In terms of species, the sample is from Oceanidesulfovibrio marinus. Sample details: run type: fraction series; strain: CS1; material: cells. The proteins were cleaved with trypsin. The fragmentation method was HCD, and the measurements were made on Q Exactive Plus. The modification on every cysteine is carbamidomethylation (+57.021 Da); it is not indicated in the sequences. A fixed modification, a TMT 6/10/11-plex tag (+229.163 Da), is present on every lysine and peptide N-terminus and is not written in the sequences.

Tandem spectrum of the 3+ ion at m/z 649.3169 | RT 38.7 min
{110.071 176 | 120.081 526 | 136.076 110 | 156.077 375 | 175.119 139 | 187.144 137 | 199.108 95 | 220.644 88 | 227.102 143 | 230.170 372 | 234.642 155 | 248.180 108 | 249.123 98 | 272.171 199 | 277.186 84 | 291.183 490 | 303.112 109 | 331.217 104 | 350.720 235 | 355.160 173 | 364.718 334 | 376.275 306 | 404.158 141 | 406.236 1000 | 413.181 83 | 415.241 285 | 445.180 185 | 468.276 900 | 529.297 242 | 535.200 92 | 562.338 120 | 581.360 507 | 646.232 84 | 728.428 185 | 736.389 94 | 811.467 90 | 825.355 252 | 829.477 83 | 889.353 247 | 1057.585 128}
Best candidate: THLFTIDPEQMTM(ox)H
Confidence: confident
PTMs: oxidation on M13
Chemical formula: C82[13C]4H133N20[15N]O26S2
Monoisotopic mass: 1944.9277 Da
Intensity explained: 83%
Bond coverage: 10 of 13
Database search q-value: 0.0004
Specificity: one end was not made by the enzyme
Residues whose order the peaks leave open: I6-D7, P8-Q10
Marked peaks:
110.071	imm H
120.081	imm F
156.077	y1
199.108	internal PE-CO
227.102	internal PE
230.170	whole tag
234.642	b2 2+
249.123	internal FT
291.183	b3 2+
303.112	y2
331.217	b1
355.160	internal PEQ
364.718	b4 2+
404.158	y3
406.236	b5-H2O 2+
413.181	y7-CH4SO 2+
415.241	b5 2+
445.180	y7 2+
468.276	b2
529.297	b7 2+
535.200	y4
581.360	b3
646.232	y5-NH3
728.428	b4
811.467	b5-H2O
825.355	y7-CH4SO
829.477	b5
889.353	y7
1057.585	b7